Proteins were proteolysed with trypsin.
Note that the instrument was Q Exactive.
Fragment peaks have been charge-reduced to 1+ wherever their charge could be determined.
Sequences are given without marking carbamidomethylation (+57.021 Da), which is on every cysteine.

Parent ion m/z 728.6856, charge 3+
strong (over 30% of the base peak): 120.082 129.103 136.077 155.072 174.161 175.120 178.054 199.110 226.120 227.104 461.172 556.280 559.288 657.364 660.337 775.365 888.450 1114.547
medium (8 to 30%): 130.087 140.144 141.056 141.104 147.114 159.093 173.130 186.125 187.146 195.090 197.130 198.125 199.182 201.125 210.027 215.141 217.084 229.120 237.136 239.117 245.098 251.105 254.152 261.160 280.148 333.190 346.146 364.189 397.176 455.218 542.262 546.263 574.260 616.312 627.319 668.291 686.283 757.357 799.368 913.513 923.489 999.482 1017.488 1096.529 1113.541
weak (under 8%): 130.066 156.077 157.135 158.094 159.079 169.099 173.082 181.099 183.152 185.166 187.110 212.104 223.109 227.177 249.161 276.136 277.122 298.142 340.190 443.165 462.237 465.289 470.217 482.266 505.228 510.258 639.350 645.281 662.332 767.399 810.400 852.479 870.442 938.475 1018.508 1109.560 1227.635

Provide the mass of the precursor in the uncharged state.
Using (m/z − 1.00728) × 3, the mass is 2183.035 Da.

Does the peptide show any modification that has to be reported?
Yes: oxidation on M7.

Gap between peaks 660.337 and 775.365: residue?
With a residue mass of 115.027, aspartate (D) matches the gap of 115.028.

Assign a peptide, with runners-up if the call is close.
- ASIPQPM(ox)TDLPELDTPESAR, 90%

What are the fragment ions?
y1-NH3 158.094
b2 159.079
y1 175.120
y4-NH3++ 223.109
b3-H2O 254.152
y5++ 280.148
y3 333.190
int LPE 340.190
int PM(ox)T 346.146
int DLPE 455.218
int PM(ox)TD 461.172
y4 462.237
y5-NH3 542.262
y5 559.288
int PM(ox)TDL 574.260
y6 660.337
int PQPM(ox)TD 686.283
y7-H2O 757.357
y7 775.365
y8-H2O 870.442
y8 888.450
y9-H2O 999.482
y9 1017.488
y10-H2O 1096.529
y10 1114.547
y11 1227.635